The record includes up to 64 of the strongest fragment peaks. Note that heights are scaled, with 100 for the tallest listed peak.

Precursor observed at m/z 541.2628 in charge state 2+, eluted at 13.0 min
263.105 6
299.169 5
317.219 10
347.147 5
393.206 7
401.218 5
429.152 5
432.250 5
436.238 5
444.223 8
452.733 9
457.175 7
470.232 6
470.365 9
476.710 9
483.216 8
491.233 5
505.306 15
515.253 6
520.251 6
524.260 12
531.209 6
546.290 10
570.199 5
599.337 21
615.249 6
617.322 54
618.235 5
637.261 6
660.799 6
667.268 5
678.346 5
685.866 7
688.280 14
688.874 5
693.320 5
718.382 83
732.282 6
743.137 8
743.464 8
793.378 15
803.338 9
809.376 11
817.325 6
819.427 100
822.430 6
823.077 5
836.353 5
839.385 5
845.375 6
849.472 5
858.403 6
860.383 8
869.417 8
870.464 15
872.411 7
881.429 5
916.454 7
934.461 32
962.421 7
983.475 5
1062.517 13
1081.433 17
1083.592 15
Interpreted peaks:
263.105,b2
317.219,y3
401.218,y8-H2O^2+
432.250,y4
546.290,y5
617.322,y6
718.382,y7
819.427,y8
860.383,b8-H2O
916.454,y9-H2O
934.461,y9
Plausible peptides:
  FDTTANDIGK | 99%
Modified residues: none
Molecular formula: C46H72N12O18
Calculated monoisotopic mass: 1080.5088 Da
Error: +2.1 ppm
Cleavages seen: 7 of 9
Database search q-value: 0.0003
Protein's organism: Phytophthora nicotianae
Order not fixed by the main ion series: I8-K10

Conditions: The sample under study is from Phytophthora nicotianae. Digestion was done with trypsin. Which instrument? timsTOF Pro.